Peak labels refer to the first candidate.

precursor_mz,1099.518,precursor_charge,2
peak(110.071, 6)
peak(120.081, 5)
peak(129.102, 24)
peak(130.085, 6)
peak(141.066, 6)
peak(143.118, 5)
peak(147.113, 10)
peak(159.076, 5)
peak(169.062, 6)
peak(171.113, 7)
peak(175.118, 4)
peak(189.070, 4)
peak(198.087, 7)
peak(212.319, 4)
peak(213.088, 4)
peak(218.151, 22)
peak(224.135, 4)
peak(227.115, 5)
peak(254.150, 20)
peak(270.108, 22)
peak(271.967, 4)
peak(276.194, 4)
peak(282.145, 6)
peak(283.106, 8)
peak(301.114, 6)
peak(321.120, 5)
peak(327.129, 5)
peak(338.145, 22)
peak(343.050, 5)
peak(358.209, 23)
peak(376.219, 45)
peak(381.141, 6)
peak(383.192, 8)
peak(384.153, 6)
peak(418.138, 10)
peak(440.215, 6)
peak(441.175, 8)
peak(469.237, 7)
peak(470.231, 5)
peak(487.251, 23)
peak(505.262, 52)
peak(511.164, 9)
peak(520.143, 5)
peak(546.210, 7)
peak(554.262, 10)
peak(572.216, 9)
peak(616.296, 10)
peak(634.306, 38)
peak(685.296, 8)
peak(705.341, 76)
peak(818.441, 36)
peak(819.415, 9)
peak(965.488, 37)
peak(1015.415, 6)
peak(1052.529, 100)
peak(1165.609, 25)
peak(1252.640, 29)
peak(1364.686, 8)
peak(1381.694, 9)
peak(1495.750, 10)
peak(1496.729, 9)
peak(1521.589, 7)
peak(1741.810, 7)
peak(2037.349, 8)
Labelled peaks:
y1+	147.113
y2+	218.151
y4+	376.219
y5+	505.262
y6+	634.306
y7+	705.341
y9+	965.488
y10+	1052.529
y11+	1165.609
y12+	1252.640
b2+	171.113
y1-H2O+	129.102
y1-NH3+	130.085
y4-H2O+	358.209
y5-H2O+	487.251
y6-H2O+	616.296
b3-H2O+	254.150
b4-H2O+	383.192
b5-H2O+	440.215
b7-H2O+	554.262
b8-H2O+	685.296
b11-H2O+	1015.415
a2+	143.118
internal GT-H2O	141.066
internal GT	159.076
internal GM	189.070
internal EGGG	301.114
F immonium	120.081
Ranking:
1. IGTEGGGMDQSISFLAEEGTAK - 0.99
Theoretical neutral mass: 2197.0209 Da | Share of listed intensity explained: 67% | From protein: N-acetylgalactosamine kinase (GALK2, Q01415) | Position in protein: 182-203

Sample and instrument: Sample origin: Homo sapiens. Method used for fragmentation: HCD.